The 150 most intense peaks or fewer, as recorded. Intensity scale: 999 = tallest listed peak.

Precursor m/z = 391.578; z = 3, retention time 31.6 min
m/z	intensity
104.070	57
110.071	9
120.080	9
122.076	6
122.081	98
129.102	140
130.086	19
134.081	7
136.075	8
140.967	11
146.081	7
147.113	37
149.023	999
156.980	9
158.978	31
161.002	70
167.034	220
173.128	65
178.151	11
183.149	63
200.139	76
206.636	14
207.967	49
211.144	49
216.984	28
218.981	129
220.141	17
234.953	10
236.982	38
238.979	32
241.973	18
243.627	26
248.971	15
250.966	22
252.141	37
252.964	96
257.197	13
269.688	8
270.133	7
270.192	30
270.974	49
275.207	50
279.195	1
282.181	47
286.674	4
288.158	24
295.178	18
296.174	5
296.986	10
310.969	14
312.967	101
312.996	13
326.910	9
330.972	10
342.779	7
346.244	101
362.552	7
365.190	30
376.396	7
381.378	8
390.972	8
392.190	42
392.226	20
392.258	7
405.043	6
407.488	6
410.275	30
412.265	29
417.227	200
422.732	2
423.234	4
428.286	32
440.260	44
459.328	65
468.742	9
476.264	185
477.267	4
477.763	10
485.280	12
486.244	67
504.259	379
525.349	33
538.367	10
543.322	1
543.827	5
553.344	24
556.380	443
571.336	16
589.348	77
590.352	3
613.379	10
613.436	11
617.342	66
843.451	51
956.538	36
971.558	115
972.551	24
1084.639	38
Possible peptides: {"RLM[Oxidation]SLPIAKK": "99%"}
PTMs: oxidation on M3 | Formula: C52H97N15O13S | Calculated mass: 1171.7111 Da | Bond coverage: 8 of 9 | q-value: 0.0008 | Source protein: Bombesin receptor-activated protein C6orf89 (C6orf89, Q6UWU4) | Location: 105-114 | Measured neutral mass: 1171.712 Da | Order taken from the database: R1-L2
Annotation:
  129.102 y1-H2O
  130.086 y1-NH3
  147.113 y1
  243.627 b4-H2O^2+
  257.197 y2-H2O
  270.192 b2
  275.207 y2
  282.181 int. PIA
  346.244 y3
  410.275 int. PIAK
  417.227 b3
  440.260 b4-CH4SO
  459.328 y4
  476.264 a4
  477.267 a4 13C
  486.244 b4-H2O
  504.259 b4
  553.344 b5-CH4SO
  556.380 y5
  589.348 a5
  590.352 a5 13C
  617.342 b5

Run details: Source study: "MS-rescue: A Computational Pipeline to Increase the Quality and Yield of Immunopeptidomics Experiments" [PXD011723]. The sample analysed here came from Homo sapiens. Sample conditions: strain: Jurkat; material: cells; health: T-cell acute lymphoblastic leukemia; treatment: lysis with sodium deoxycholate; dose: 0.25% (w/v); extract: HLA class I immunoprecipitation (W6/32); fraction: pooled odd fractions. Proteolytic digestion was not part of the sample preparation. The mass spectrometer was Orbitrap Fusion Lumos.